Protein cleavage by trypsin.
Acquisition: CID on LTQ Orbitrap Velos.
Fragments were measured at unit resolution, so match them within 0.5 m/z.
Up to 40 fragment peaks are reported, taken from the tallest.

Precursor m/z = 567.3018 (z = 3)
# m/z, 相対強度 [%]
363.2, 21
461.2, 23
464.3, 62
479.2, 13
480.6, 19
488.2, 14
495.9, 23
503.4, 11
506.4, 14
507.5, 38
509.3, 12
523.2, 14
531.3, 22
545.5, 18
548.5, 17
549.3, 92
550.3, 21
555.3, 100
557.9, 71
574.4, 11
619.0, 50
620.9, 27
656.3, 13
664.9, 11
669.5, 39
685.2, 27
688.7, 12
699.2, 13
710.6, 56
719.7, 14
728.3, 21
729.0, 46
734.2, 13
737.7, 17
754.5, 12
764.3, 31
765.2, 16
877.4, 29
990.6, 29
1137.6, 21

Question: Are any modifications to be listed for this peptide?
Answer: The answer is no.

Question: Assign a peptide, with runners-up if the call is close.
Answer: ILEETGAYLFVTTSR
Confidence: 99%

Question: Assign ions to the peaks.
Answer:
| m/z | ion |
|---|---|
| 557.9 | y10++ |
| 464.3 | y4 |
| 710.6 | y6 |
| 619.0 | b11++ |
| 669.5 | b12++ |
| 990.6 | b9 |
| 877.4 | b8 |
| 495.9 | b9++ |
| 1137.6 | b10 |
| 363.2 | y3 |
| 737.7 | y13++ |
| 754.5 | b14-H2O++ |

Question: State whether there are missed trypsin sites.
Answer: The peptide contains none.

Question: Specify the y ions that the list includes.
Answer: y3, y4, y6, y10 and y13.

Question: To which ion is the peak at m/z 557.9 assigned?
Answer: The peak at m/z 557.9 comes from y10++, that is, the last 10 residues (GAYLFVTTSR), charge 2+.